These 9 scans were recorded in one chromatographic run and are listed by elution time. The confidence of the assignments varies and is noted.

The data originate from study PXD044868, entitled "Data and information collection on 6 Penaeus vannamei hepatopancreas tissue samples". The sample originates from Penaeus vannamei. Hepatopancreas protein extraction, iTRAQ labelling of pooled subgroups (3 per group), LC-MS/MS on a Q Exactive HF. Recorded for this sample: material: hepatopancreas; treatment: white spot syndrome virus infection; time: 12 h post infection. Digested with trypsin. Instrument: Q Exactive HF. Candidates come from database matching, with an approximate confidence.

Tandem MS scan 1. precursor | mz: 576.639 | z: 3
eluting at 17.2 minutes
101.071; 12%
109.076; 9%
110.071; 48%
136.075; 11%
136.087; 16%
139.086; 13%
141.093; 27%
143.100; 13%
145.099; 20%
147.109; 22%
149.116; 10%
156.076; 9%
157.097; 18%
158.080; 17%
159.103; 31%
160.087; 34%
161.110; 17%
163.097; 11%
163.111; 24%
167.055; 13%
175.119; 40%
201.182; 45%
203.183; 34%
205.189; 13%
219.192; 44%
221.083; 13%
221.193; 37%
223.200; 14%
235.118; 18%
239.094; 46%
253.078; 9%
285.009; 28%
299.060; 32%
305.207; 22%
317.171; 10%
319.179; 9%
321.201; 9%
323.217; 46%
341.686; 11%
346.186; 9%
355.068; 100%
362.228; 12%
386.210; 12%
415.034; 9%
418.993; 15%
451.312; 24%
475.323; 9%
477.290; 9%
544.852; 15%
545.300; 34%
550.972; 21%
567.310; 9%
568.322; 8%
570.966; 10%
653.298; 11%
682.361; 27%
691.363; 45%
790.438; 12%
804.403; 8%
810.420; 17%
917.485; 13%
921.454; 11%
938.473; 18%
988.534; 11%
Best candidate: [iTRAQ8plex]-GTNNVQQHGALER (0.99)
Ion assignments: 175.119 y1 | 545.300 y5 | 682.361 y6 | 341.686 y6²⁺ | 810.420 y7 | 938.473 y8 | 362.228 b1 | 691.363 b4 | 790.438 b5 | 921.454 y8-NH3 | 570.966 p-NH3³⁺ | 101.071 imm. Q | 110.071 imm. H

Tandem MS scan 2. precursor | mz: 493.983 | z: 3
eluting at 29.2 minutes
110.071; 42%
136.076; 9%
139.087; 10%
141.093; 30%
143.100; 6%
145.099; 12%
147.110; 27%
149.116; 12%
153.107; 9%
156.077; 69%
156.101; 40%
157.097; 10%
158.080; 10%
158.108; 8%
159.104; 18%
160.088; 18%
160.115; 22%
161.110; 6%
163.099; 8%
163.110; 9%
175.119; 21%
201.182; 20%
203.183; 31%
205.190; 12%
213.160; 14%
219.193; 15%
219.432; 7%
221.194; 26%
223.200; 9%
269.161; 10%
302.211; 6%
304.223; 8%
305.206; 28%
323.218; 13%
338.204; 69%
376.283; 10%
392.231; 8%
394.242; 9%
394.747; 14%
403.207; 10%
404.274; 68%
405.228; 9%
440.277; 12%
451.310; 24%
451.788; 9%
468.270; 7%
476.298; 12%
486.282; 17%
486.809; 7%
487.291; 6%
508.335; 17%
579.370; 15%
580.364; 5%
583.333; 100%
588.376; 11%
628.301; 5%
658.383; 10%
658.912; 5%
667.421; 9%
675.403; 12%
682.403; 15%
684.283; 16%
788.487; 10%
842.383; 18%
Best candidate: K[iTRAQ8plex]NQLLQK[iTRAQ8plex] (0.30)
Ion assignments: 451.310 y1 | 579.370 y2 | 675.403 b3 | 338.204 b3²⁺ | 788.487 b4 | 394.747 b4²⁺ | 658.383 b3-NH3

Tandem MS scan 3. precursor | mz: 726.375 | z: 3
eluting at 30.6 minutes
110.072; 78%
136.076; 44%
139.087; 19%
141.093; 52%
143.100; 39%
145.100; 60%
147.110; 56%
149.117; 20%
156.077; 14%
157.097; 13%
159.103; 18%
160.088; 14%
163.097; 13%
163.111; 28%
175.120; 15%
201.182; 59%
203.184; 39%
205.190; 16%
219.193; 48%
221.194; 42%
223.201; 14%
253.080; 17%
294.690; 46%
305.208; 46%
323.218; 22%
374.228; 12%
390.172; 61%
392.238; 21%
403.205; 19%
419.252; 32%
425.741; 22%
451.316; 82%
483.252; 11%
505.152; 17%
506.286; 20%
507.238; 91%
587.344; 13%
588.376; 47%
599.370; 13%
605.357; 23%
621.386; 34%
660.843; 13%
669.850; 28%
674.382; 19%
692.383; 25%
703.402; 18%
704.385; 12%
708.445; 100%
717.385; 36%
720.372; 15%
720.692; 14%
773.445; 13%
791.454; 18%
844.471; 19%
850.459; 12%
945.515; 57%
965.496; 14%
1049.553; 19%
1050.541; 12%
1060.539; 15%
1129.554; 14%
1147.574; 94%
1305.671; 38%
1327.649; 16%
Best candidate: [iTRAQ8plex]-NSVSVSGNYDFDHK[iTRAQ8plex] (0.99)
Ion assignments: 451.316 y1 | 588.376 y2 | 294.690 y2²⁺ | 703.402 y3 | 850.459 y4 | 425.741 y4²⁺ | 965.496 y5 | 483.252 y5²⁺ | 419.252 b1 | 506.286 b2 | 605.357 b3 | 692.383 b4 | 791.454 b5 | 1049.553 b8 | 1327.649 b10 | 587.344 b3-H2O | 674.382 b4-H2O | 773.445 b5-H2O | 720.372 p-H2O³⁺ | 720.692 p-NH3³⁺ | 110.072 imm. H | 136.076 imm. Y

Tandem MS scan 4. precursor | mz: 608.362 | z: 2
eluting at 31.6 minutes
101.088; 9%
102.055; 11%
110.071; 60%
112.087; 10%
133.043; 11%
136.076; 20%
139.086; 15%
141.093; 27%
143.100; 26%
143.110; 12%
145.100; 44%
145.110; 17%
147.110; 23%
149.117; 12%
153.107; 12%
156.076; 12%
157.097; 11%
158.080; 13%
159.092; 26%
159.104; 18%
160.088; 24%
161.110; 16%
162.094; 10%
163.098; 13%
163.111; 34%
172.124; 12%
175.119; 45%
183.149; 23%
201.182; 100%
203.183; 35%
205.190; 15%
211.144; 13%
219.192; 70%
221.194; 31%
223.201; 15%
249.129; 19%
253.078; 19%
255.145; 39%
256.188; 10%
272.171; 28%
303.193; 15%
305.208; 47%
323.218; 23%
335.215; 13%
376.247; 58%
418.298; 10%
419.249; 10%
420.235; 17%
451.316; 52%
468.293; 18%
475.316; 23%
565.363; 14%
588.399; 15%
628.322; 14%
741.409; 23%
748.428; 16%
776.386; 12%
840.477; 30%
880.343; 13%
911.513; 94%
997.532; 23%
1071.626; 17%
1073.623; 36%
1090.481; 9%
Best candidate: [iTRAQ8plex]-AVLC[Carbamidomethyl]PVPR (0.99)
Ion assignments: 175.119 y1 | 272.171 y2 | 468.293 y4 | 628.322 y5 | 741.409 y6 | 840.477 y7 | 376.247 b1 | 475.316 b2 | 588.399 b3 | 748.428 b4 | 255.145 y2-NH3 | 112.087 imm. R-NH3 | 133.043 imm. C(cam)

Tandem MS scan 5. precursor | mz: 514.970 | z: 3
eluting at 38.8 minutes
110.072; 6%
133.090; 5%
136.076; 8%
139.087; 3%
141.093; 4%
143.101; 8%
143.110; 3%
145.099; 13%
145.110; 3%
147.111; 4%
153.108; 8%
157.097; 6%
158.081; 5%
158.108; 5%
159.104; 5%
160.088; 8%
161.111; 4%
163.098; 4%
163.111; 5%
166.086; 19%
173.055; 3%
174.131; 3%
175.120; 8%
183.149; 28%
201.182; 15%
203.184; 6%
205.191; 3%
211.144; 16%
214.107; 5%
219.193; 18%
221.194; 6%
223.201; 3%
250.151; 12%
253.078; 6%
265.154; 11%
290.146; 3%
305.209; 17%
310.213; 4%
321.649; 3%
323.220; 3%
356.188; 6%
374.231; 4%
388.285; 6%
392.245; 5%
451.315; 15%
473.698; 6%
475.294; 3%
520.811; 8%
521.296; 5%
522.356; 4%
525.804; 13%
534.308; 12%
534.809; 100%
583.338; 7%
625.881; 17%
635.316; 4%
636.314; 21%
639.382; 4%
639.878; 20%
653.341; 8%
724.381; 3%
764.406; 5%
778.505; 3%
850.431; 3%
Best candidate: [iTRAQ8plex]-SEDK[iTRAQ8plex]PIVF (0.99)
Ion assignments: 166.086 y1 | 265.154 y2 | 475.294 y4 | 392.245 b1 | 636.314 b3 | 534.809 b4²⁺ | 583.338 b5²⁺ | 639.878 b6²⁺ | 525.804 b4-H2O²⁺ | 310.213 PIV internal

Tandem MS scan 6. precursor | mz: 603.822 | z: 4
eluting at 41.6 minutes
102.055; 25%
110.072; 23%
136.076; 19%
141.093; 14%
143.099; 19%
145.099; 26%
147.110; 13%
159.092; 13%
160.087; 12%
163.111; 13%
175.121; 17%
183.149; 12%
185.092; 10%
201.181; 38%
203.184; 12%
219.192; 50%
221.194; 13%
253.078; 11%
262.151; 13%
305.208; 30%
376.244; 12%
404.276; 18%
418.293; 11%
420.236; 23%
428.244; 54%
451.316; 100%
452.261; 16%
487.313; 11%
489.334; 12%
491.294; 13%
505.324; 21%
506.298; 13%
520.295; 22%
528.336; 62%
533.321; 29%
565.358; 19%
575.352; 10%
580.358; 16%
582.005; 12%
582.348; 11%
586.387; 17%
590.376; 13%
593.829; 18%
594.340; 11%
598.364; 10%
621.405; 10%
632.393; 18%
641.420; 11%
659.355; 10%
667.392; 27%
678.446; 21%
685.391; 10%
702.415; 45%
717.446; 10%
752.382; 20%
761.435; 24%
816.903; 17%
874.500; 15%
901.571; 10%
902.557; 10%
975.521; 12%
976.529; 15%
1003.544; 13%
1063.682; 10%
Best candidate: [iTRAQ8plex]-ALIDQGHFMGEEISEK[iTRAQ8plex] (0.99)
Ion assignments: 451.316 y1 | 580.358 y2 | 667.392 y3 | 489.334 b2 | 717.446 b4 | 520.295 b7²⁺ | 593.829 b8²⁺ | 659.355 b9²⁺ | 752.382 b11²⁺ | 816.903 b12²⁺ | 102.055 imm. E | 110.072 imm. H

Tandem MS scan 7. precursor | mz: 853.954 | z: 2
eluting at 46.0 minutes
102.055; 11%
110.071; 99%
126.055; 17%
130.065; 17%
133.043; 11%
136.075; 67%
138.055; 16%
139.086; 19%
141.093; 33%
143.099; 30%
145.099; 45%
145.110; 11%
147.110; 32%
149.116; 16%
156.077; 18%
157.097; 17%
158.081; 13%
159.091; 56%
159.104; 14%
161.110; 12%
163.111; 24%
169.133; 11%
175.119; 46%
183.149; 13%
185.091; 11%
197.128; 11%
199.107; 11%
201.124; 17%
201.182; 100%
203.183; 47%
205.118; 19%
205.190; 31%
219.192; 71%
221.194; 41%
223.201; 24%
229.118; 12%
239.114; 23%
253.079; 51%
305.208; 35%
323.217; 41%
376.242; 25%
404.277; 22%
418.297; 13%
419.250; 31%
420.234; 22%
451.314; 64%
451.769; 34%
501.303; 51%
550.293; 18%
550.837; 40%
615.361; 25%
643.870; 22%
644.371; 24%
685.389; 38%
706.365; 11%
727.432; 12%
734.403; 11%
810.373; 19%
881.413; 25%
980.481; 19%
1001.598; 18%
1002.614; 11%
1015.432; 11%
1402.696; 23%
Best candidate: [iTRAQ8plex]-NMMEAVFEK[iTRAQ8plex] (0.75)
Ion assignments: 451.314 y1 | 727.432 y3 | 419.250 b1 | 550.293 b2 | 810.373 b4 | 881.413 b5 | 980.481 b6 | 102.055 imm. E

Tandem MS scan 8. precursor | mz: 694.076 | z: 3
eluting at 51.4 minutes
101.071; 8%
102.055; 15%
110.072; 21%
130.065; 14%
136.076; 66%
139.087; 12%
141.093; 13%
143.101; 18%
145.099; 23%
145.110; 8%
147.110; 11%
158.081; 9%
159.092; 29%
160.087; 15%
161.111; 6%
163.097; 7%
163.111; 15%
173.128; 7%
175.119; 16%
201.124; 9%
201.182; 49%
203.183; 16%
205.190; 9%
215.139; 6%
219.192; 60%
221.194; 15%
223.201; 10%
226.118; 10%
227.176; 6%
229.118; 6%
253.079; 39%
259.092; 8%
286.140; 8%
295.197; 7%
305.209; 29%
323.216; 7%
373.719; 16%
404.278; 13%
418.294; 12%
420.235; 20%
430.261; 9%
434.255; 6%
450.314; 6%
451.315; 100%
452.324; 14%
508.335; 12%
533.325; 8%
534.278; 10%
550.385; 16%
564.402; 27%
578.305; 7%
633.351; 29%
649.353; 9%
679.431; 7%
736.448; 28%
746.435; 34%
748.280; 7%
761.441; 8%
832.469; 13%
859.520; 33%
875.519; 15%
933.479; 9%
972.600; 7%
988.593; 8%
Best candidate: [iTRAQ8plex]-N[Deamidated]NVILLGDSLGDIK[iTRAQ8plex] (0.95)
Ion assignments: 451.315 y1 | 564.402 y2 | 679.431 y3 | 736.448 y4 | 420.235 b1 | 534.278 b2 | 633.351 b3 | 746.435 b4 | 859.520 b5 | 972.600 b6 | 286.140 LGD internal | 305.209 intact tag

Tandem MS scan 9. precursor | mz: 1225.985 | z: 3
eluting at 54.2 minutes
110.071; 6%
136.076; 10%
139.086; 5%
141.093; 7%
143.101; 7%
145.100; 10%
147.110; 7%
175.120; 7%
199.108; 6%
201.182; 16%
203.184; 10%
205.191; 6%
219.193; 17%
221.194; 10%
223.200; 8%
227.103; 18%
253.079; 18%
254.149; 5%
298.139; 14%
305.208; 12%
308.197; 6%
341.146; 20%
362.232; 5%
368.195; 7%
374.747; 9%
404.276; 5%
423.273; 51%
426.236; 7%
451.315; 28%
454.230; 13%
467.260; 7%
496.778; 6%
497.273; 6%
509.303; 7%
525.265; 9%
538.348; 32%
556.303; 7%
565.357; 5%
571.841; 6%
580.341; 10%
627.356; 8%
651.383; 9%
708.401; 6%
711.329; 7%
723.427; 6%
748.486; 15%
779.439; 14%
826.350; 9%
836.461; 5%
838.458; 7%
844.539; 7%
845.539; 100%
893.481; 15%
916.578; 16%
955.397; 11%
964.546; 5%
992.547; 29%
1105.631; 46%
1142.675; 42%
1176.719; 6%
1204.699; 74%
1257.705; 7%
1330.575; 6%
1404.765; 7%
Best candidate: [iTRAQ8plex]-GFAAGAGGVLVPENIAGEDEIFDPEAPPISK[iTRAQ8plex] (0.99)
Ion assignments: 451.315 y1 | 538.348 y2 | 748.486 y4 | 374.747 y4²⁺ | 845.539 y5 | 423.273 y5²⁺ | 916.578 y6 | 1142.675 y8 | 571.841 y8²⁺ | 1257.705 y9 | 1404.765 y10 | 362.232 b1 | 509.303 b2 | 580.341 b3 | 651.383 b4 | 708.401 b5 | 779.439 b6 | 836.461 b7 | 893.481 b8 | 992.547 b9 | 1105.631 b10 | 1204.699 b11 | 964.546 a9 | 199.108 PE-CO internal | 227.103 PE internal | 298.139 PEA internal | 308.197 PPI internal | 341.146 PEN internal | 454.230 PENI internal | 525.265 PENIA internal